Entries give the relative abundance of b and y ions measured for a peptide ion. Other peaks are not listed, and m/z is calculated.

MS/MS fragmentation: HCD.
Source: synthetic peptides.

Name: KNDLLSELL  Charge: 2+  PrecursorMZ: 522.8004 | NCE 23
132.102 [35] y1
245.186 [25] y2
292.674 [1] b5 2+
374.229 [2] y3
400.711 [7] b7 2+
457.253 [10] b8 2+
461.261 [7] y4
471.256 [4] b4
574.345 [2] y5
584.340 [21] b5
671.372 [7] b6
800.415 [100] b7
913.499 [68] b8

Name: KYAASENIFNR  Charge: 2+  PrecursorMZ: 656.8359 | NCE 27
175.119 [10] y1
289.162 [4] y2
292.166 [17] b2
363.203 [11] b3
434.240 [9] b4
436.230 [10] y3
521.272 [3] b5
549.314 [4] y4
592.788 [5] y10 2+
650.314 [5] b6
663.357 [16] y5
764.357 [2] b7
792.400 [12] y6
877.441 [5] b8
879.432 [43] y7
950.469 [46] y8
1021.506 [100] y9
1024.510 [3] b9
1138.553 [2] b10
1184.569 [65] y10

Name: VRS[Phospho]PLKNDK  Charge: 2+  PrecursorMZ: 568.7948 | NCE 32
147.113 [98] y1
256.177 [45] b2
262.140 [64] y2
376.183 [95] y3
423.175 [76] b3
495.742 [38] b8 2+
504.278 [50] y4
633.312 [39] b5
714.414 [100] y6
761.407 [39] b6
990.477 [26] b8

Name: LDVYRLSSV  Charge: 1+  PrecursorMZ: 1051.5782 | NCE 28
328.187 [4] b3
561.336 [2] y5
647.351 [11] b5
724.399 [6] y6
760.435 [3] b6
823.467 [100] y7
847.467 [2] b7
934.499 [4] b8

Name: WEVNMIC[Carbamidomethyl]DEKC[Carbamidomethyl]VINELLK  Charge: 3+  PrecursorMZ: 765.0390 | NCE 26
147.113 [3] y1
260.197 [5] y2
316.129 [31] b2
373.281 [2] y3
415.198 [6] b3
529.241 [1] b4
558.826 [2] y9 2+
616.366 [4] y5
623.347 [6] y10 2+
660.281 [2] b5
680.861 [3] y11 2+
729.451 [6] y6
760.876 [9] y12 2+
773.365 [2] b6
817.418 [16] y13 2+
828.519 [3] y7
882.938 [12] y14 2+
939.960 [46] y15 2+
960.918 [2] b15 2+
988.550 [7] y8
989.494 [100] y16 2+
1054.015 [29] y17 2+
1116.645 [1] y9
1520.745 [2] y12

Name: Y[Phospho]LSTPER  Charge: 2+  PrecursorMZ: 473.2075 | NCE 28
175.119 [7] y1
304.162 [1] y2
357.121 [14] b2
401.214 [35] y3
444.153 [5] b3
502.262 [18] y4
589.294 [100] y5
702.378 [6] y6

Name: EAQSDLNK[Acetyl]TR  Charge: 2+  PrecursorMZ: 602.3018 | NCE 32
175.119 [10] y1
201.087 [6] b2
276.167 [22] y2
329.146 [6] b3
337.203 [2] y5 2+
446.272 [24] y3
502.262 [3] y8 2+
531.205 [1] b5
560.315 [56] y4
673.399 [48] y5
788.426 [43] y6
875.458 [100] y7
1003.517 [15] y8

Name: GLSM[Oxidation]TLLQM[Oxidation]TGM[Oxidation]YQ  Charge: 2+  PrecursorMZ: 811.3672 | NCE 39
147.076 [100] y1
171.113 [20] b2
258.145 [17] b3
310.140 [84] y2
405.180 [11] b4
457.175 [8] y3
506.228 [9] b5
615.244 [3] y5
619.312 [6] b6
732.396 [3] b7
860.455 [3] b8

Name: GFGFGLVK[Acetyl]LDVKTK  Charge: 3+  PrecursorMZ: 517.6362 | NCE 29
147.113 [3] y1
205.097 [29] b2
248.160 [8] y2
262.119 [25] b3
352.221 [1] y6 2+
376.255 [7] y3
437.274 [8] y7 2+
475.324 [11] y4
486.808 [18] y8 2+
543.350 [9] y9 2+
571.861 [44] y10 2+
590.351 [15] y5
645.395 [19] y11 2+
673.906 [100] y12 2+
703.435 [21] y6
873.540 [37] y7
972.609 [23] y8
1085.693 [1] y9
1142.714 [7] y10

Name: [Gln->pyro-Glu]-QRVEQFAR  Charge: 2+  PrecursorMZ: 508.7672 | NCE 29
175.119 [100] y1
246.156 [23] y2
268.140 [74] b2
312.659 [6] b5 2+
325.666 [2] y5 2+
367.209 [8] b3
375.201 [9] y6 2+
386.193 [6] b6 2+
393.224 [37] y3
421.711 [2] b7 2+
496.251 [44] b4
521.283 [72] y4
624.310 [30] b5
650.326 [40] y5
749.394 [57] y6
771.378 [30] b6
842.416 [47] b7

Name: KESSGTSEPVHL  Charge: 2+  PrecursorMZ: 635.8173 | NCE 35
258.145 [9] b2
269.161 [100] y2
345.177 [5] b3
368.229 [4] y3
432.209 [2] b4
452.206 [2] b9 2+
465.282 [32] y4
489.230 [2] b5
570.270 [12] b11 2+
590.278 [3] b6
594.325 [2] y5
677.310 [2] b7
681.357 [4] y6
782.404 [2] y7
806.353 [16] b8
839.426 [5] y8
903.405 [3] b9
926.458 [5] y9
1002.474 [28] b10
1013.490 [18] y10
1142.532 [8] y11

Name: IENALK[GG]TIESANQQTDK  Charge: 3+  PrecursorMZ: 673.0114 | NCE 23
147.113 [19] y1
243.134 [56] b2
357.177 [11] b3
363.187 [8] y3
428.214 [20] b4
491.246 [7] y4
541.298 [20] b5
567.275 [7] y10 2+
617.799 [6] y11 2+
619.305 [16] y5
733.348 [35] y6
738.868 [27] y12 2+
795.410 [36] y13 2+
804.385 [16] y7
830.929 [26] y14 2+
878.447 [10] b15 2+
884.484 [24] b7
887.950 [100] y15 2+
891.417 [52] y8
952.471 [38] y16 2+
1020.459 [62] y9
1234.591 [13] y11

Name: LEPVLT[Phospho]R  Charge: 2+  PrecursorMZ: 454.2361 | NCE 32
175.119 [24] y1
243.134 [81] b2
333.173 [53] y5 2+
356.133 [4] y2
469.217 [11] y3
568.285 [11] y4
665.338 [100] y5

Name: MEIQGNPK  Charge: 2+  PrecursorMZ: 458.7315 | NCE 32
147.113 [4] y1
244.166 [50] y2
261.090 [90] b2
328.690 [8] y6 2+
358.208 [7] y3
374.174 [5] b3
415.230 [51] y4
543.289 [54] y5
656.373 [100] y6
785.415 [43] y7